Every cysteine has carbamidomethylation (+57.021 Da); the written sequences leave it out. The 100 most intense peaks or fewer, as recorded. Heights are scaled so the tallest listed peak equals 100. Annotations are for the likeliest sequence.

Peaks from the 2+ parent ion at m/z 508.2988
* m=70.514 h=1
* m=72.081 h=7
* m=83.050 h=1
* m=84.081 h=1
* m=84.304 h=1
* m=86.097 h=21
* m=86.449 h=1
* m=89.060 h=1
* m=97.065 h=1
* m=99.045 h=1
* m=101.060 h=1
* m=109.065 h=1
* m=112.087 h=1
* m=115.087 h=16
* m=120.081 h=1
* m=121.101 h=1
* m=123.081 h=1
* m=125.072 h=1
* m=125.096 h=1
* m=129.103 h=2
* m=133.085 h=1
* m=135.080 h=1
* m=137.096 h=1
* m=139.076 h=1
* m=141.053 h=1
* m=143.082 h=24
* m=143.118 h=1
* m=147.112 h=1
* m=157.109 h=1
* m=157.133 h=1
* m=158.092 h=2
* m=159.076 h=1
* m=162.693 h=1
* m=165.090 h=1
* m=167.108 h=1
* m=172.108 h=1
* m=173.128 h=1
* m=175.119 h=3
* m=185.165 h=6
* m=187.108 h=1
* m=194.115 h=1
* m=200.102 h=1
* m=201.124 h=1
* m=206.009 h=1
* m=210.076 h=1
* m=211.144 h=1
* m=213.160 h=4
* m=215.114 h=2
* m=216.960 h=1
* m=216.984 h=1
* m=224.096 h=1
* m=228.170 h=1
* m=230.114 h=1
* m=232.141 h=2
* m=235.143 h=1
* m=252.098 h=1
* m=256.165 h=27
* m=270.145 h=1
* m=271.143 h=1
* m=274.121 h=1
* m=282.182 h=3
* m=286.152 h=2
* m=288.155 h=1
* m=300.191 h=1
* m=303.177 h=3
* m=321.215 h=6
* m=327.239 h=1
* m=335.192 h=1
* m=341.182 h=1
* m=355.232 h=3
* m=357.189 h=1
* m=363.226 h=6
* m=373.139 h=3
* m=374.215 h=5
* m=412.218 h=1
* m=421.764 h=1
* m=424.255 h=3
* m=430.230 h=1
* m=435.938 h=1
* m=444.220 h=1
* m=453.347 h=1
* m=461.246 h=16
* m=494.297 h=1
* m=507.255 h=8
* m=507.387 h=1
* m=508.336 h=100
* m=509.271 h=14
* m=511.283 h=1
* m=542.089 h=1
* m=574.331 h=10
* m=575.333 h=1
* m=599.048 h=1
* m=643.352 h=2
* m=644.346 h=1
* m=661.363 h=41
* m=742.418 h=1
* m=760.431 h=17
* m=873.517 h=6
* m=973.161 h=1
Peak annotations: y7 = 661.363; b2 = 256.165; b1 = 143.082; immonium L/I = 86.097; y8 = 760.431; a1 = 115.087; y5 = 461.246; y6 = 574.331; immonium V = 72.081; y9 = 873.517; internal-LV-28 = 185.165; y4 = 374.215; internal-LV = 213.160; b4-18 = 424.255; internal-LVS-18 = 282.182; y1 = 175.119; y3 = 303.177; b3 = 355.232; y3-17 = 286.152; y2 = 232.141; y2-17 = 215.114; y1-17 = 158.092; y7-18 = 643.352; internal-SL = 201.124; a2 = 228.170; internal-LVS = 300.191; y4-17 = 357.189; internal-VS = 187.108; internal-SL-28 = 173.128; y8-18 = 742.418; y5-17 = 444.220; internal-SLS-18 = 270.145; internal-SAA = 230.114; internal-SA = 159.076; internal-SLS = 288.155; immonium R-17 = 112.087; a3 = 327.239; y1-18 = 157.109; internal-AAG = 200.102; y6 13C = 575.333
Suggested sequence: (carb)-VLVSLSAAGR
ID confidence: fairly high, 90%
Other possibilities: none
Theoretical neutral mass: 1014.5822 Da
Precursor error: +0.8 ppm
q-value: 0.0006
Residues the ladder does not order: none

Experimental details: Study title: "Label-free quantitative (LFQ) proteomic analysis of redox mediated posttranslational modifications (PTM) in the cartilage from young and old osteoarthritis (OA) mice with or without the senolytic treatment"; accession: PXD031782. The sample is from Mus musculus. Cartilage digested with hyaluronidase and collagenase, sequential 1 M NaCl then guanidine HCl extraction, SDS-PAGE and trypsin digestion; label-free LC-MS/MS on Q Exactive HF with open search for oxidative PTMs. Sample details: strain: C57BL/6; material: knee joint cartilage; health: osteoarthritis (anterior cruciate ligament transection). Peptides were generated by digestion with trypsin. MS instrument: Q Exactive HF.